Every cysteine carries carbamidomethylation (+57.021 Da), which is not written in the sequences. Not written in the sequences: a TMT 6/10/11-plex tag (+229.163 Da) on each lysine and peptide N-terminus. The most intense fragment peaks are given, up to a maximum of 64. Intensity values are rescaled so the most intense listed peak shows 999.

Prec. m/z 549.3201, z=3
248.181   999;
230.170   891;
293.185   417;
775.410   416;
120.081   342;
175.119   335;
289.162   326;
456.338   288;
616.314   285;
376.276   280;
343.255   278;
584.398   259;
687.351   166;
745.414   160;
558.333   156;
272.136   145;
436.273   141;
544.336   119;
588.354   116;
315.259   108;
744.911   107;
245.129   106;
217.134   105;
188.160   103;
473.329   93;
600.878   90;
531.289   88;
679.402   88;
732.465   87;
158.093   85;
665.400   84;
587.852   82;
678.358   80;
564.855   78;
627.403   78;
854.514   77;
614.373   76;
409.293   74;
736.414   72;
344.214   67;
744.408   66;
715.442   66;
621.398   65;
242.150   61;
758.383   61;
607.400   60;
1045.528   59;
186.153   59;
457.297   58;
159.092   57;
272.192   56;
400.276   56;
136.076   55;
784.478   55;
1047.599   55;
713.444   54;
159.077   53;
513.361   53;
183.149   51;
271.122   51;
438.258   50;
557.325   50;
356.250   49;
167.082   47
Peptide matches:
1. LIQMRPFLENR, probability 99%
Elemental formula: C71[13C]4H125N20[15N]O18S; Calculated monoisotopic mass: 1644.9337 Da; Cleavages seen: 9 of 10; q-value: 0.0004; From protein: DNA polymerase delta subunit 2 (POLD2, P49005); Protein positions: 58-68; Species: Homo sapiens; Measured neutral mass: 1644.938 Da
What each peak is:
175.119: y1
289.162: y2
531.289: y4
678.358: y5
775.410: y6
343.255: b1
456.338: b2
584.398: b3
715.442: b4
436.273: b5 2+
558.333: b7 2+
679.402: b9 2+
736.414: b10 2+
158.093: y1-NH3
272.136: y2-NH3
758.383: y6-NH3
1045.528: y8-NH3
854.514: b5-NH3
315.259: a1
120.081: imm F
230.170: tag ion

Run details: Sampled organism(s): Homo sapiens. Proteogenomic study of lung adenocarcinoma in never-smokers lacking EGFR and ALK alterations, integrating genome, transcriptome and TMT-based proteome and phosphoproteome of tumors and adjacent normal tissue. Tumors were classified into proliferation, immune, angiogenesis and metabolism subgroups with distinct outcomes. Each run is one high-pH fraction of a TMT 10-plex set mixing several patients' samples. Peptides were produced with trypsin as the protease. Spectra were acquired by HCD fragmentation; the instrument was Q Exactive.